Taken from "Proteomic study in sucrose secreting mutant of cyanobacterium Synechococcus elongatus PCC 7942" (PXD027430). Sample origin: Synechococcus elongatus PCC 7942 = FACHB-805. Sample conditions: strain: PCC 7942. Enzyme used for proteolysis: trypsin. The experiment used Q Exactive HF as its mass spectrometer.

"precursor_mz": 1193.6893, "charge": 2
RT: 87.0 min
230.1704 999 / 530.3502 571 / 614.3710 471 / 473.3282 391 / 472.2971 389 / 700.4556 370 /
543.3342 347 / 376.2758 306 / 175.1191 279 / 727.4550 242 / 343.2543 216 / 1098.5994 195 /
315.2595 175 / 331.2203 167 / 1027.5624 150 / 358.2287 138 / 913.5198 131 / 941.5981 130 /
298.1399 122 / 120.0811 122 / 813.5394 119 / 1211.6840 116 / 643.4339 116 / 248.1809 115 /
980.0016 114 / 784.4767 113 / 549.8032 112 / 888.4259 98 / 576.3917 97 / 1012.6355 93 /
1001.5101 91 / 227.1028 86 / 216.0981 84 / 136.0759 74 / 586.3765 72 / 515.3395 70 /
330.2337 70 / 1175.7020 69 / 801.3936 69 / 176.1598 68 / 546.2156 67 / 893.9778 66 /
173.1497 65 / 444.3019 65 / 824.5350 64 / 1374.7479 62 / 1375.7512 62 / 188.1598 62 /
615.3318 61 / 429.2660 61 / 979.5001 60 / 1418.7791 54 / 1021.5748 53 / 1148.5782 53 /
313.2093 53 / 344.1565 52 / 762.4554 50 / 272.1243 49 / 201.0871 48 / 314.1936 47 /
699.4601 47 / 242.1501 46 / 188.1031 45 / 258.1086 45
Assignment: (tmt)-IEAALGENALYAGAIGLGPK(tmt)
P(correct): 99%
Not ruled out: nothing close
Chemical formula: C103[13C]8H182N24[15N]2O31
Theoretical neutral mass: 2385.3673 Da
Precursor mass error: -1.4 ppm
Matched intensity: 69%
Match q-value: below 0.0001
Protein: Enolase (eno, Q31QJ8)
Protein's organism: Synechococcus elongatus
Peaks accounted for: imm. Y (136.0759), internal EA (201.0871), cleaved tag (230.1704), internal ALG (242.1501), internal EAA (272.1243), a1 (315.2595), b1 (343.2543), y1 (376.2758), a2 (444.3019), b2 (472.2971), y2 (473.3282), a3 (515.3395), y3 (530.3502), b3 (543.3342), a4 (586.3765), b4 (614.3710), y4 (643.4339), a5 (699.4601), y5 (700.4556), b5 (727.4550), b6 (784.4767), y6 (813.5394), b7 (913.5198), y8 (941.5981), y9 (1012.6355), b8 (1027.5624), b9 (1098.5994), y10 (1175.7020), b10 (1211.6840), b11 (1374.7479), b11 isotope (1375.7512)